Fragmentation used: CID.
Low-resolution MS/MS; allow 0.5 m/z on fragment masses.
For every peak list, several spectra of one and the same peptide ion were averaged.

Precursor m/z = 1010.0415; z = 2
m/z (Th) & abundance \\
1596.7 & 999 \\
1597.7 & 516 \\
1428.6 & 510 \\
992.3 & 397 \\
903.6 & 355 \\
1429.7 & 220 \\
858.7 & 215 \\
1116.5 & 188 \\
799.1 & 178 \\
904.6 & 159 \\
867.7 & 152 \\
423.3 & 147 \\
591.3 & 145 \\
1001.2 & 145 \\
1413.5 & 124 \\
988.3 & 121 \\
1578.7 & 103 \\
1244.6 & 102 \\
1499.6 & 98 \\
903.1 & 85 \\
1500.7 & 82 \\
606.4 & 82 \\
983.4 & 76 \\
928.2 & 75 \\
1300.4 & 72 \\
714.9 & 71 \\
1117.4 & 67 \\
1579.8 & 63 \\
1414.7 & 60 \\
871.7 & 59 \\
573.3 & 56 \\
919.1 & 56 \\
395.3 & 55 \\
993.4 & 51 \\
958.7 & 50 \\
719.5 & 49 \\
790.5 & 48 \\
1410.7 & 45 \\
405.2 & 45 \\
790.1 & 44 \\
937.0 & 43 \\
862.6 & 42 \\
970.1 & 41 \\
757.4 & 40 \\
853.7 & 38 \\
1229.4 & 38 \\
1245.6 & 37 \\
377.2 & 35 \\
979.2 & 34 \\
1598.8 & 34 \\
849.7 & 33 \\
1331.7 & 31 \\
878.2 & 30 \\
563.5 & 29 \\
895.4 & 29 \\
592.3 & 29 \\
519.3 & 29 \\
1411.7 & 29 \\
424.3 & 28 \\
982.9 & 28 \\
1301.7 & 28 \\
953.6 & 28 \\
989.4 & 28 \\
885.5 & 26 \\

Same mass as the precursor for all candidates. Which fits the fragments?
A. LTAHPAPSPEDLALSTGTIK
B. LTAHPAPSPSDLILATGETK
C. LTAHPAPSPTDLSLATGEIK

A (LTAHPAPSPEDLALSTGTIK).

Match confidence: 0.99
Peak identities: y5 = 519.3, y6 = 606.4, y7 = 719.5, y8 = 790.5, y9 = 903.6, y12 = 1244.6, y13 = 1331.7, y14 = 1428.6, y14 2+ = 714.9, y15 = 1499.6, y16 = 1596.7, y16 2+ = 799.1, y17 2+ = 867.7, y18 2+ = 903.1, y19 2+ = 953.6, b4 = 423.3, b6 = 591.3, b11 = 1116.5, b12 = 1229.4, b13 = 1300.4, b14 = 1413.5, y9-H2O = 885.5, y14-H2O = 1410.7, y16-H2O = 1578.7, b4-H2O = 405.2, b6-H2O = 573.3, b8-H2O = 757.4, b10-H2O = 983.4, b4 isotope = 424.3, b6 isotope = 592.3, y9 isotope = 904.6, b11 isotope = 1117.4, y12 isotope = 1245.6, b14 isotope = 1414.7, y14 isotope = 1429.7, y16 isotope = 1597.7